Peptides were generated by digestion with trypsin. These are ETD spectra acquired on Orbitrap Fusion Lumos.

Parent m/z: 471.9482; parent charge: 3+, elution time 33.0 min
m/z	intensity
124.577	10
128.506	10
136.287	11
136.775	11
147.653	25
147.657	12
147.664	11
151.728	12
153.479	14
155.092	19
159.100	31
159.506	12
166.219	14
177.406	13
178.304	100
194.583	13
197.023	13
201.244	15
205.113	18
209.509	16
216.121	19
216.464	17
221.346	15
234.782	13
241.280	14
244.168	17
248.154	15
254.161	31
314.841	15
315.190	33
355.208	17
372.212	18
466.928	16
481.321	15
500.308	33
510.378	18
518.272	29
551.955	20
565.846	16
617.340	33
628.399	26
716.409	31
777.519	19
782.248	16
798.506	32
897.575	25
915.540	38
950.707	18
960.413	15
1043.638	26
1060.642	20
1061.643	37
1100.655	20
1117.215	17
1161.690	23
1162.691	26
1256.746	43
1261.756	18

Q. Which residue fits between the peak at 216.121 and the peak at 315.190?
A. For a gap of 99.069, the match is valine (V), with residue mass 99.068.

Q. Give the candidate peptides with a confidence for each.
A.
1. HVTYVVAKKGVGR - high, 99%

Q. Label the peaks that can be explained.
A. {"z1 +R": 159.100, "z2 +G": 216.121, "z3 +V": 315.190, "z4 +G": 372.212, "z5 +K": 500.308, "z6 +K": 628.399, "z8 +VA": 798.506, "z9 +V": 897.575, "z10 +Y": 1060.642, "z11 +T": 1161.690, "c1 +H": 155.092, "c2 +V": 254.161, "c3 +T": 355.208, "c4 +Y": 518.272, "c5 +V": 617.340, "c6 +V": 716.409, "c8 +AK": 915.540, "c9 +K": 1043.638, "c10 +G": 1100.655, "c12 +VG": 1256.746, "z10+1": 1061.643, "z11+1": 1162.691, "z12+1": 1261.756}

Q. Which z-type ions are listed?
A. z1, z2, z3, z4, z5, z6, z8, z9, z10 and z11.